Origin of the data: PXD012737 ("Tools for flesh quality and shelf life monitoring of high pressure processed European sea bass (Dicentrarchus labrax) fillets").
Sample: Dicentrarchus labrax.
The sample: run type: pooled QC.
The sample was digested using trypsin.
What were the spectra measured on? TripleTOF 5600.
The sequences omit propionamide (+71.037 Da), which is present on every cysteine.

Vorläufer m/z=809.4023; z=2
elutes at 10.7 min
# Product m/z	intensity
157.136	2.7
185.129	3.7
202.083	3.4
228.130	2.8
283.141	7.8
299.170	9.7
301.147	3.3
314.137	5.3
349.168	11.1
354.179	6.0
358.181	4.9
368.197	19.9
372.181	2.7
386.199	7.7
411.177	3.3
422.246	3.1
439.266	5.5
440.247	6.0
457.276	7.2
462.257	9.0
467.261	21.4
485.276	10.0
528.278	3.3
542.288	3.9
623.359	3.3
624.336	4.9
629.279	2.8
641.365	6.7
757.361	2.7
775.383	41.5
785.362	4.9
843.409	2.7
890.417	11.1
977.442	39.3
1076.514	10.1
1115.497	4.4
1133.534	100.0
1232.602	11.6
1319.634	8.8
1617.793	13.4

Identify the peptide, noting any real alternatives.
AINSVGVSDPSEISDK
Assignment confidence: 0.99

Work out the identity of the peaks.
157.136: a2
185.129: b2
202.083: int(NS)
299.170: b3
314.137: int(PSE)
349.168: y3
368.197: b4-H2O
386.199: b4
457.276: a5
462.257: y4
467.261: b5-H2O
485.276: b5
542.288: b6
623.359: b7-H2O
624.336: b7-NH3
629.279: int(PSEISD)
641.365: b7
757.361: y7-H2O
775.383: y7
843.409: b9
890.417: y8
977.442: y9
1076.514: y10
1133.534: y11
1232.602: y12
1319.634: y13
1617.793: prec

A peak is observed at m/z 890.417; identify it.
What appears at m/z 890.417 is y8, namely the last 8 residues (DPSEISDK), charge 1+.

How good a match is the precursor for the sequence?
From the calculated m/z, 809.4019, an error of +0.4 ppm follows.

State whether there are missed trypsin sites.
No.

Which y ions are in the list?
y3, y4, y7, y8, y9, y10, y11, y12 and y13.